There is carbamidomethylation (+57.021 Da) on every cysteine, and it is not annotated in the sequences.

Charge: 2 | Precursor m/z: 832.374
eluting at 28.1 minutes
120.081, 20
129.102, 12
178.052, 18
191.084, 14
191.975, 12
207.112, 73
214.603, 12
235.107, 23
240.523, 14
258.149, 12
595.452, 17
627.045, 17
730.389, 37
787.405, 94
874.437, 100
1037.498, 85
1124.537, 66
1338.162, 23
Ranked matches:
#1 SFSSMSYSGPSQGVSR 90%
Formula: C69H106N20O26S
Monoisotopic mass: 1662.7308 Da
Matched intensity: 77%
Bond coverage: 6 of 15
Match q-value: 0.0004
Protein match: Keratin, type II cytoskeletal 8 (LOC106566973, A0A1S3LJL5)
Observed mass: 1662.733 Da
Order taken from the database: S1-F2, S3-M5, P10-R16
Ion assignments:
120.08 → Imm-F
207.11 → a2
235.11 → b2
730.39 → y7
787.41 → y8
874.44 → y9
1037.50 → y10
1124.54 → y11

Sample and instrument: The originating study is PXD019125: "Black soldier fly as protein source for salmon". Species of origin: Salmo salar. The sample: material: skin mucus; time: 7 weeks of feeding. The digest was prepared with trypsin. Data were collected with HCD fragmentation on Q Exactive.